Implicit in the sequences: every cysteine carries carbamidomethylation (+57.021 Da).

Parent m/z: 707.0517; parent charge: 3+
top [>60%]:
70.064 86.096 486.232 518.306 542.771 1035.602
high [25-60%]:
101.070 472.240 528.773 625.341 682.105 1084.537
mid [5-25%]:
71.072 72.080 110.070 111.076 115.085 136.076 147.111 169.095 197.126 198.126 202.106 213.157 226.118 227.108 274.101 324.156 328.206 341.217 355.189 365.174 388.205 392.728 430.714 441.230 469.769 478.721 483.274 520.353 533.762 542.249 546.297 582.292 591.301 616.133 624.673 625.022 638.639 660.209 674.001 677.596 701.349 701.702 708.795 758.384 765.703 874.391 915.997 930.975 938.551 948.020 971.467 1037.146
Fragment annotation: 70.06 immonium P, 86.10 immonium L/I, 101.07 immonium Q, 147.11 y1, 198.13 a2, 226.12 b2, 324.16 internal PPE, 486.23 b8++, 518.31 y9++, 533.76 b9-H2O++, 542.77 b9++, 582.29 b10-H2O++, 591.30 b10++, 938.55 y8, 971.47 b8, 1035.60 y9, 1084.54 b9
ID: PQTDKQICIPPELPELLK
Reliability: highly likely
Mods: only the fixed ones | Theoretical neutral mass: 2118.1395 Da | Explained intensity: 49% | Backbone bonds with an ion: 5 of 17 | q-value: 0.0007 | From protein: Rhophilin associated tail protein 1 (ROPN1, F6VE27) | Position in protein: 2-19 | Protein's organism: Equus caballus | Neutral mass: 2118.133 Da | Order not fixed by the main ion series: P1-Q2, T3-C8, P11-L17

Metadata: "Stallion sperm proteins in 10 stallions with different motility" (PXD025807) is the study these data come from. Organism: Equus caballus. The sample: material: spermatozoa; method: reversed-phase UHPLC, positive ESI, Q-TOF, auto MS/MS, label-free. Proteolysis: trypsin. Fragmentation = CID.